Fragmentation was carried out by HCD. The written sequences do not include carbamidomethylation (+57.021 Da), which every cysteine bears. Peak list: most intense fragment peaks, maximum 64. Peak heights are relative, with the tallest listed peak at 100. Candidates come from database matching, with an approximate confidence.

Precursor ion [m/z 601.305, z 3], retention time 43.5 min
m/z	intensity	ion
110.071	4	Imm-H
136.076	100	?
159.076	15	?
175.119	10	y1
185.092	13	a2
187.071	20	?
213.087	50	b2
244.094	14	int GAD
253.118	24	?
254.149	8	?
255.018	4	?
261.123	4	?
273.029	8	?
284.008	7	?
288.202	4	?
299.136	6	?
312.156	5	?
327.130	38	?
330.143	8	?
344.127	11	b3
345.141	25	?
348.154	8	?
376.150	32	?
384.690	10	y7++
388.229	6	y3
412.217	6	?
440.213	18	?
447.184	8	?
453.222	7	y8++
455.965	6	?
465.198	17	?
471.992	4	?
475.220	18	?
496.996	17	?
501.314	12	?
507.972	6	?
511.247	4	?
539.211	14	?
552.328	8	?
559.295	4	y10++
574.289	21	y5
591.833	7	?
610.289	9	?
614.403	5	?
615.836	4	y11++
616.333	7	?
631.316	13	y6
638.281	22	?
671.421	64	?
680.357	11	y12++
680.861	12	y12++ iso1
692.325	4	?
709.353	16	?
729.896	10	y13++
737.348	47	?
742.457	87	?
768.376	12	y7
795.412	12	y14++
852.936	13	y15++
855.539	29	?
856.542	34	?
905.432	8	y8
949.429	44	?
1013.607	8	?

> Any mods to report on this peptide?
None.

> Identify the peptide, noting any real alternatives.
1. PDMVELLVHHGADVNR (almost certain, 99%)

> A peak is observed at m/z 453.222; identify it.
At m/z 453.222 the ion is y8++, which denotes the last 8 residues (HHGADVNR), charge 2+.